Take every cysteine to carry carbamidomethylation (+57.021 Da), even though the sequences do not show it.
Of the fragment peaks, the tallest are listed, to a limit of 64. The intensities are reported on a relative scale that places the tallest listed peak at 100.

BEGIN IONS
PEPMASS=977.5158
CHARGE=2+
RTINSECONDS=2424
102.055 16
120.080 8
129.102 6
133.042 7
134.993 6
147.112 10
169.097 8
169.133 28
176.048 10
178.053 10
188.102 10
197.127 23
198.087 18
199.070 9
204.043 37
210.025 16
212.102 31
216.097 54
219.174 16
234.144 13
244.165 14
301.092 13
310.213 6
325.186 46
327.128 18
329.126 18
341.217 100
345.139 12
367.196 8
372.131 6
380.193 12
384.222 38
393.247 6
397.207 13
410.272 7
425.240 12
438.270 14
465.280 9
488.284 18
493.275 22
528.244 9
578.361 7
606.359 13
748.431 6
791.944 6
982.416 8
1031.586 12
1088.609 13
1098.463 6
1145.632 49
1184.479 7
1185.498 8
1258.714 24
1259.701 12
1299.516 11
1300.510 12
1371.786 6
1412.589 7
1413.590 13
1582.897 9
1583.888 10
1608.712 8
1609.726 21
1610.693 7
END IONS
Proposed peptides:
1. (+43.01)-CPAPNLLGGPSVFIFPPK (0.90)
Modifications: carbamylation on the N-terminus
Chemical formula: C92H140N22O23S
Matched intensity: 50%
Bonds covered: 13 of 17
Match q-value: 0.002
Precursor neutral mass: 1953.017 Da
Order not shown by the fragments: P4-N5, P10-V12, F13-I14
Interpreted peaks:
  341.217 y3
  1145.632 y11
  325.186 int(PNL)
  204.043 b1
  212.102 int(GGP)
  1258.714 y12
  493.275 int(PAPNL)
  488.284 y4
  438.270 int(PNLL)
  244.165 y2
  301.092 b2
  606.359 int(PAPNLL)
  1088.609 y10
  380.193 int(PAPN)
  1031.586 y9
  1583.888 y15 M+1
  147.112 y1
  176.048 a1
  1582.897 y15
  120.080 imm. F
  133.042 imm. C(cam)
  129.102 y1-H2O
  791.944 y15²⁺
  372.131 b3
  748.431 y6
  1371.786 y13

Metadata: The material is from Mus musculus. The sample: strain: C57BL/6; material: testis lysate; treatment: anti-TSSK2 immunoprecipitation; extract: co-immunoprecipitation on Protein G beads. The proteins were cleaved with trypsin. Data were collected with HCD fragmentation on Q Exactive HF.